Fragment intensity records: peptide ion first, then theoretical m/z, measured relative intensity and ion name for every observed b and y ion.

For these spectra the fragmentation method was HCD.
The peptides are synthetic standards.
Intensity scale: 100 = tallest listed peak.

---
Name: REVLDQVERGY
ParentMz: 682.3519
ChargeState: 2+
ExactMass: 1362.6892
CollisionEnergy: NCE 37
x: [613.330,751.373,741.389,969.500,395.204,1078.553,563.304,239.103,498.303,840.457,866.400,979.484,1207.595,182.081,286.151,385.219,524.246,623.315,591.815]
I: [100,69,44,25,22,22,19,16,16,16,16,16,16,12,12,9,6,6,3]
annotation: ["b(5)","y(6)","b(6)","b(8)","y(3)","y(9)","b(9)^2","y(2)","b(4)","b(7)","y(7)","y(8)","y(10)","y(1)","b(2)","b(3)","y(4)","y(5)","b(10)^2"]

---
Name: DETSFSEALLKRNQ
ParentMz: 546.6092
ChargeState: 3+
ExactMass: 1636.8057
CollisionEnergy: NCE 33
x: [697.375,245.077,646.852,658.399,603.336,529.801,147.076,545.315,417.220,771.484,421.764,842.521,486.285,1058.595,329.703,346.124,261.119,386.245,689.354,971.563,1205.664]
I: [100,75,75,68,62,59,34,28,18,16,14,14,13,11,8,8,5,5,5,5,1]
annotation: ["y(12)^2","b(2)","y(11)^2","y(5)","y(10)^2","y(9)^2","y(1)","y(4)","y(3)","y(6)","y(7)^2","y(7)","y(8)^2","y(9)","y(5)^2","b(3)","y(2)","y(6)^2","b(12)^2","y(8)","y(10)"]

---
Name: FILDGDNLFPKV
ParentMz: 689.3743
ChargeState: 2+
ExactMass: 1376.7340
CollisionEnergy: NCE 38
x: [343.234,261.160,246.181,490.302,1117.589,1004.505,889.478,775.362,717.429,603.386,374.244,489.271,832.456,888.446]
I: [100,52,34,32,20,18,13,8,6,4,2,2,1,1]
annotation: ["y(3)","b(2)","y(2)","y(4)","y(10)","y(9)","y(8)","b(7)","y(6)","y(5)","b(3)","b(4)","y(7)","b(8)"]

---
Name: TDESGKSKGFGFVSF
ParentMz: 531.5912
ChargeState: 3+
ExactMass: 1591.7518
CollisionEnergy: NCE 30
x: [166.086,253.118,217.082,346.124,621.293,670.828,714.344,433.157,688.846,746.359,624.325,833.400,890.421,1094.511,1241.580,490.178,499.255,618.273]
I: [100,74,55,15,12,9,7,5,4,4,3,2,2,2,2,1,1,1]
annotation: ["y(1)","y(2)","b(2)","b(3)","b(12)^2","b(13)^2","b(14)^2","b(4)","y(13)^2","y(14)^2","y(12)^2","b(8)","b(9)","b(11)","b(12)","b(5)","y(4)","b(6)"]

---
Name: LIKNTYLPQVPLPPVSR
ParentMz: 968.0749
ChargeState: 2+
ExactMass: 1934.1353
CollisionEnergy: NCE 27
x: [1089.641,765.462,846.508,555.325,1202.726,854.991,1365.789,1170.688,1580.880,733.424,469.313,864.530,1380.825,1466.837,175.119,570.361,992.589,227.175,262.151,355.270,458.272,911.533,1071.620]
I: [100,36,30,24,21,19,11,10,10,9,7,6,6,6,5,4,3,2,2,2,2,2,2]
annotation: ["y(10)","y(7)","b(7)","y(5)","y(11)","y(15)^2","y(12)","b(10)","y(14)","b(6)","b(4)","y(8)","b(12)","y(13)","y(1)","b(5)","y(9)","b(2)","y(2)","b(3)","y(4)","y(16)^2","b(9)"]

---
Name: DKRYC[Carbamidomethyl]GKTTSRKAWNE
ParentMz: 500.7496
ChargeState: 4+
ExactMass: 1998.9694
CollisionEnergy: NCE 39
x: [148.060,454.724,580.298,780.346,518.272,400.230,505.248,618.313,908.441,677.338,451.895,776.904,262.103,496.251,741.386,586.290,445.728,869.944,200.619,402.212,494.593,546.775]
I: [100,54,44,21,18,17,15,11,11,10,9,9,8,8,8,6,4,4,3,3,3,3]
annotation: ["y(1)","b(7)^2","b(14)^3","b(6)","b(13)^3","b(3)","b(8)^2","b(15)^3","b(7)","b(11)^2","b(11)^3","b(13)^2","y(2)","y(8)^2","b(12)^2","y(14)^3","y(7)^2","b(14)^2","b(3)^2","y(6)^2","b(12)^3","y(9)^2"]

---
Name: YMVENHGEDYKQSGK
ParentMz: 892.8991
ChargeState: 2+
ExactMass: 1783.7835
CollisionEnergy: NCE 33
x: [295.111,291.166,1011.474,745.847,710.383,419.225,1075.415,1148.533,696.313,547.320,631.792,1262.576,574.770,774.324,811.367,1238.478,204.134,1366.573,394.180,825.410,960.388,147.113,523.222,954.453,831.345]
I: [100,95,74,52,48,45,45,36,29,26,26,26,24,24,24,24,21,21,17,17,17,10,7,7,5]
annotation: ["b(2)","y(3)","y(9)","y(13)^2","y(6)","y(4)","b(9)","y(10)","y(12)^2","y(5)","y(11)^2","y(11)","y(10)^2","b(6)","y(14)^2","b(10)","y(2)","b(11)","b(3)","y(7)","b(8)","y(1)","b(4)","y(8)","b(7)"]

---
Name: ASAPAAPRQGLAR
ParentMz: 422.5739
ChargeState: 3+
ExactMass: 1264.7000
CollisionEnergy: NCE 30
x: [518.804,470.278,554.323,597.839,434.759,175.119,399.241,159.076,544.320,546.301]
I: [100,48,32,21,18,13,10,6,2,1]
annotation: ["y(10)^2","y(9)^2","y(11)^2","y(12)^2","y(8)^2","y(1)","y(7)^2","b(2)","y(5)","b(12)^2"]

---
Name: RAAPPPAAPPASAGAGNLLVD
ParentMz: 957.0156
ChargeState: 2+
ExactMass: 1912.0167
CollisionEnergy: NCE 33
x: [732.415,784.421,299.183,606.828,1181.616,661.378,727.879,1155.627,642.346,670.857,997.558,1084.590,840.963,1212.648,1283.686,396.235,542.799,829.468,890.497,233.113,578.317,1340.707,1454.750,228.146,493.288,499.283,1567.834,1614.849,463.764,1252.653]
I: [100,37,21,17,15,13,13,11,10,10,9,8,7,5,5,4,4,4,4,3,3,3,3,2,2,2,2,2,1,1]
annotation: ["b(8)","b(18)^2","b(3)","b(14)^2","y(13)","b(7)","b(17)^2","b(13)","b(15)^2","b(16)^2","b(11)","b(12)","b(19)^2","b(14)","b(15)","b(4)","b(12)^2","b(9)","b(20)^2","y(2)","b(13)^2","b(16)","b(17)","b(2)","b(5)","b(11)^2","b(18)","y(18)","b(10)^2","y(14)"]

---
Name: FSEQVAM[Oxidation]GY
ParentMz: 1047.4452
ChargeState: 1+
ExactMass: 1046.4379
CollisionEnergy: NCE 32
x: [492.209,386.138,235.108,364.150,591.277,457.175,662.314,556.244,239.103,182.081,684.302,809.350]
I: [100,60,40,36,33,28,18,17,7,3,2,2]
annotation: ["b(4)","y(3)","b(2)","b(3)","b(5)","y(4)","b(6)","y(5)","y(2)","y(1)","y(6)","b(7)"]

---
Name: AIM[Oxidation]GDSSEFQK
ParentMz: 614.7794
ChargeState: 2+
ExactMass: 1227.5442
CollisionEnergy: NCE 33
x: [897.395,185.128,725.346,1044.430,422.240,147.113,275.171,638.314,840.373,332.164,551.282,522.719,579.261,504.212,678.276]
I: [100,55,49,48,38,21,21,20,20,16,16,12,4,2,2]
annotation: ["y(8)","b(2)","y(6)","y(9)","y(3)","y(1)","y(2)","y(5)","y(7)","b(3)","y(4)","y(9)^2","y(10)^2","b(5)","b(7)"]